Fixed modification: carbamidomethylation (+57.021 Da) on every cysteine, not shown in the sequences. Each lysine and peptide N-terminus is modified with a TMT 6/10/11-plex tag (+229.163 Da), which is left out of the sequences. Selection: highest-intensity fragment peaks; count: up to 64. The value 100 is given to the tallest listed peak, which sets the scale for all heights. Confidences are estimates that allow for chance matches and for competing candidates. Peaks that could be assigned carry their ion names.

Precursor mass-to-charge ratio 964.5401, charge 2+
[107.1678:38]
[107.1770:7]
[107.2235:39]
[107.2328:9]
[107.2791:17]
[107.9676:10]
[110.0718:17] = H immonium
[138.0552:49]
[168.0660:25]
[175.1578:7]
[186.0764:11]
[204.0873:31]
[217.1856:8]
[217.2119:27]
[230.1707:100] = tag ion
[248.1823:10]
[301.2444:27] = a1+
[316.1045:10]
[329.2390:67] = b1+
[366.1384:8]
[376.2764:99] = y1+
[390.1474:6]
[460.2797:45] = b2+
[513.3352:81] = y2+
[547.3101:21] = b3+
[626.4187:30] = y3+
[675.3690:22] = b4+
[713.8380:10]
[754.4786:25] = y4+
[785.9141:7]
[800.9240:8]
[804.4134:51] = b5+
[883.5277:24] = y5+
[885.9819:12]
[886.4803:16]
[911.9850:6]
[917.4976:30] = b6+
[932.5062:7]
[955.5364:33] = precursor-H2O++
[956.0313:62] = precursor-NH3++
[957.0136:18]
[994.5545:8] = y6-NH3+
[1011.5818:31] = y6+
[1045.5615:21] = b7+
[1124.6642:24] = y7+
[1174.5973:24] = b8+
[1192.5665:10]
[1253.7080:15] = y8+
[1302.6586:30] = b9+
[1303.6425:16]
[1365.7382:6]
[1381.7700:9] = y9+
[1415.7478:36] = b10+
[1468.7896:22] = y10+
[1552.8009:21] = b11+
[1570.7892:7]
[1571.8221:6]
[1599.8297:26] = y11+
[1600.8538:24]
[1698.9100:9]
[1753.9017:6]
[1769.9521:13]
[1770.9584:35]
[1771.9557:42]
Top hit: VMSQEIQEQLHK - 99%
Precursor mass error: +2.8 ppm | Bonds covered: 11 of 11 | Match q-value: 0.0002 | Order not shown by the fragments: none

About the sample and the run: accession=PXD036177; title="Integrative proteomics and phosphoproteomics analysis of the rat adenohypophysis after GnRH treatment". Organism: Rattus norvegicus. Sample details: material: adenohypophysis; multiplexed conditions: negative control and GnRH (gonadorelin) treated. Protease: trypsin. MS/MS on Q Exactive HF, fragmentation by HCD.